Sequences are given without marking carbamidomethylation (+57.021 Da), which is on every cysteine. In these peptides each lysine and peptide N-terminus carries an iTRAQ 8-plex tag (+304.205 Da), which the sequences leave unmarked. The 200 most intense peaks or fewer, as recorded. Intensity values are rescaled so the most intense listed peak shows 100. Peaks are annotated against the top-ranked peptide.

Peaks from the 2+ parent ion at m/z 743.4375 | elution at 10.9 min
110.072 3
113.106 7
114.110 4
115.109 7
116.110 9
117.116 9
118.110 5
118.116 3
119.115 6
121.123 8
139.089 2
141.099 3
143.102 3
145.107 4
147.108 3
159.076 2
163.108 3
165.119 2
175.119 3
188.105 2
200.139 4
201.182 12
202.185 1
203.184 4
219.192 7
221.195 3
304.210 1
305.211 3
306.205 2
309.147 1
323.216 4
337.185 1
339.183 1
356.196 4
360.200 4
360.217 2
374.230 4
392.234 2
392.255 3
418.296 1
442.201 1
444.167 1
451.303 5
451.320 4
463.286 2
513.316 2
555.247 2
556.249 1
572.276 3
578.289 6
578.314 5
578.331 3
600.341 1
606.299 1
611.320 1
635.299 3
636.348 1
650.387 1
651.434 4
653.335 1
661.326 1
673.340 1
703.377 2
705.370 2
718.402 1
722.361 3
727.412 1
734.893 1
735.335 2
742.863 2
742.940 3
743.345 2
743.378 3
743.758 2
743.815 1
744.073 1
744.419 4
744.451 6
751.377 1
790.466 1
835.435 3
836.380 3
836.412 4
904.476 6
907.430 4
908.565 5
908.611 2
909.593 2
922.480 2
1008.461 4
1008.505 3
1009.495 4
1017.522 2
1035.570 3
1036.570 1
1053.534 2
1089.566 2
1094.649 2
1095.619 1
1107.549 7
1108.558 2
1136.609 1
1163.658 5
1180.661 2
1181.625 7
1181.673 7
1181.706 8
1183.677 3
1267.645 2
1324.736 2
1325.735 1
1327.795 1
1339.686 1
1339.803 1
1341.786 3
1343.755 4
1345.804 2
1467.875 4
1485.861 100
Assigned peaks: y_1+ at 451.320 | y_3+ at 651.434 | y_6+ at 908.565 | y_8+ at 1094.649 | b_2+ at 463.286 | b_3+ at 578.314 | b_5+ at 722.361 | b_6+ at 835.435 | b_7+ at 922.480 | b_8+ at 1035.570 | b_7-H2O+ at 904.476 | tag ion at 305.211 | reporter at 113.106 | reporter at 114.110 | reporter at 115.109 | reporter at 116.110 | reporter at 117.116 | reporter at 118.110 | reporter at 118.116 | reporter at 119.115 | b_8+ isotope at 1036.570
Candidate peptides: {"SADGSLSLK": 0.90}
Chemical formula: C50[13C]14H112N16[15N]2O21
Calculated mass: 1484.8660 Da
Backbone bonds with an ion: 7 of 8
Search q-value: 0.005
Residues whose order the peaks leave open: G4-S5

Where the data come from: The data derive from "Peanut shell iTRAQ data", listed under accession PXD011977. Sample from Arachis hypogaea. Sample details: run type: fraction series; material: shell; extract: high-pH reversed-phase peptide fraction; itraq channels: mixed treatment conditions. Cleavage enzyme: trypsin. Instrument used: TripleTOF 5600.